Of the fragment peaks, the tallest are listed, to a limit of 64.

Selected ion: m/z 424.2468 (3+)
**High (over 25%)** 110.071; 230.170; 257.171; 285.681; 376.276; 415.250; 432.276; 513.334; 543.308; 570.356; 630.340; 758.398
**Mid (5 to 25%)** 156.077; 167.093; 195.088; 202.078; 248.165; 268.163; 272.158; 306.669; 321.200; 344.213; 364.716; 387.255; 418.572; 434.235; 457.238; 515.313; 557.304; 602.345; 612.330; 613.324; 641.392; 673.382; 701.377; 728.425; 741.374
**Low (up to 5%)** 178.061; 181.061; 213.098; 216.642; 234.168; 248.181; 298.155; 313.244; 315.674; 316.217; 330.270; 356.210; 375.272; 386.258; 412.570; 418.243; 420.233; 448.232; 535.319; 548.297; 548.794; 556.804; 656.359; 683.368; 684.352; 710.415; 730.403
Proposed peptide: [+229.1629]-NAQSAGHK[+229.1629] - secure
Molecular formula: C48[13C]8H93N15[15N]2O16
Calculated monoisotopic mass: 1269.7195 Da
Error: -0.8 ppm
Precursor neutral mass: 1269.719 Da
Marked peaks: 376.276 is y1, 110.071 is imm H, 257.171 is y2++, 570.356 is y3, 543.308 is b3, 230.170 is intact tag, 630.340 is b4, 758.398 is b6, 415.250 is b2, 513.334 is y2, 285.681 is y3++, 344.213 is b1, 701.377 is b5, 612.330 is b4-H2O, 641.392 is y4, 167.093 is int GH-CO, 728.425 is y5, 195.088 is int GH, 602.345 is a4, 673.382 is a5, 387.255 is a2, 321.200 is y4++, 741.374 is b6-NH3, 515.313 is a3, 418.572 is parent-NH3+++, 364.716 is y5++, 418.243 is parent-H2O+++, 683.368 is b5-H2O, 448.232 is b7++, 420.233 is y6-NH3++, 730.403 is a6, 684.352 is b5-NH3, 316.217 is a1, 710.415 is y5-H2O

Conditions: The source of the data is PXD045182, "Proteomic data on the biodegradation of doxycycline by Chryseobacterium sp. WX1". Sample: Chryseobacterium sp. P567. Experimental condition: strain: WX1; material: cells; time: 24 h; medium: doxycycline degradation medium. Peptides were produced with trypsin as the protease. Recorded with HCD fragmentation (instrument: Orbitrap Exploris 480).